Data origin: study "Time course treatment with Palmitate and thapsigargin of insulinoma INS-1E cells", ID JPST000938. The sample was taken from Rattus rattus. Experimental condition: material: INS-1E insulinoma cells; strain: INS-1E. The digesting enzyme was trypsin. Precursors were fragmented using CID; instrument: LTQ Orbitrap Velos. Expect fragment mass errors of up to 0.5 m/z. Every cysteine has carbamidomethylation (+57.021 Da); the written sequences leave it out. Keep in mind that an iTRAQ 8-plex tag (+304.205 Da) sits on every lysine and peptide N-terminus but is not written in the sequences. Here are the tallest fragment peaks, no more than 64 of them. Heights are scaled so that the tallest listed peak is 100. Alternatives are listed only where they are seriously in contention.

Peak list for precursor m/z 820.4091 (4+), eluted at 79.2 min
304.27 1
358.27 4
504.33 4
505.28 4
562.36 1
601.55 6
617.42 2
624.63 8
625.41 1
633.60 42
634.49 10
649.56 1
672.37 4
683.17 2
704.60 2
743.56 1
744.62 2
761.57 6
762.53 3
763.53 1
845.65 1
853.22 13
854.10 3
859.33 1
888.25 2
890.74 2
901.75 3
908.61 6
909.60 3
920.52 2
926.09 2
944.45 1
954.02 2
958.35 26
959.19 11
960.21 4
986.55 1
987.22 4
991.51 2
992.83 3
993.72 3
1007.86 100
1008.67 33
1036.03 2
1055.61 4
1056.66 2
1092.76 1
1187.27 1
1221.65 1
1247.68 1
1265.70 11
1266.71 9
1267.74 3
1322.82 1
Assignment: DISVLQCHGDCDPLVPLM(ox)FGSLTVER
Probability: 99%
Other contenders: nothing close
Modifications: oxidation on M18 | Calculated monoisotopic mass: 3277.6088 Da | Cleavages seen: 10 of 25 | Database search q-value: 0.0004 | Protein: Acyl-protein thioesterase 1 (Lypla1, P70470) | Neutral mass: 3277.607 Da | Order taken from the database: I2-D12, P16-L17, S21-L22, T23-R26
Ions assigned: y4+ at 504.33 | y11-H2O++ at 624.63 | y11++ at 633.60 | y12++ at 683.17 | y6+ at 704.60 | y7+ at 761.57 | y7+ M+1 at 762.53 | b12++ at 853.22 | b13++ at 901.75 | y8+ at 908.61 | y8+ M+1 at 909.60 | y25+++ at 954.02 | b14++ at 958.35 | b15++ at 1007.86 | y9+ at 1055.61 | y9+ M+1 at 1056.66 | y11+ at 1265.70 | y11+ M+1 at 1266.71